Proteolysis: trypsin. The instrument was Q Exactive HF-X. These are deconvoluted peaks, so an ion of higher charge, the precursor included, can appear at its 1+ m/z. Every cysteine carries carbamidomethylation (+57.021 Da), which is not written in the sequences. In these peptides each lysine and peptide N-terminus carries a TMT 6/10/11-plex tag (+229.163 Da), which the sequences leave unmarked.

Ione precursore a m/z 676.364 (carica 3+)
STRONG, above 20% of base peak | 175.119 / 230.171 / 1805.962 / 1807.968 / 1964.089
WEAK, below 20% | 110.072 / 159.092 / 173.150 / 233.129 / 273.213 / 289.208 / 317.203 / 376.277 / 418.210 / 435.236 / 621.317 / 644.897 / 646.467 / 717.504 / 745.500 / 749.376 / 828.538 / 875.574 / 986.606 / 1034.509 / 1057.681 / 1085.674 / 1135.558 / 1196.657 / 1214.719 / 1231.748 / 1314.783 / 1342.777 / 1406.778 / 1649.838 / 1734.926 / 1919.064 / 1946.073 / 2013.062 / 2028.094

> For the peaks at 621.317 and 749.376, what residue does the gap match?
The gap is 128.059, which matches glutamine (Q), residue mass 128.059.

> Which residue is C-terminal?
R = arginine.

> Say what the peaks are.
230.171 -> intact tag, 175.119 -> y1, 1342.777 -> b9-CH4SO, 1214.719 -> b8-CH4SO, 1034.509 -> y8, 646.467 -> a2, 418.210 -> y3-NH3, 159.092 -> Imm-W, 717.504 -> a3, 435.236 -> y3, 986.606 -> b6-CH4SO, 749.376 -> y5, 1085.674 -> b7-CH4SO, 745.500 -> b3, 289.208 -> a1, 1406.778 -> b9, 1135.558 -> y9, 317.203 -> b1, 828.538 -> b4-CH4SO, 621.317 -> y4

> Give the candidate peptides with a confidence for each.
SKAM(ox)TGVEQWPYR
Certainty: 99%
Alternative assignments: none found

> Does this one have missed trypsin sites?
Yes, 1; the enzyme did not cut after K2.

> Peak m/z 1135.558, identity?
Assignment for m/z 1135.558: y9, i.e. the last 9 residues (TGVEQWPYR), charge 1+.

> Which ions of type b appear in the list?
b1, b3 and b9.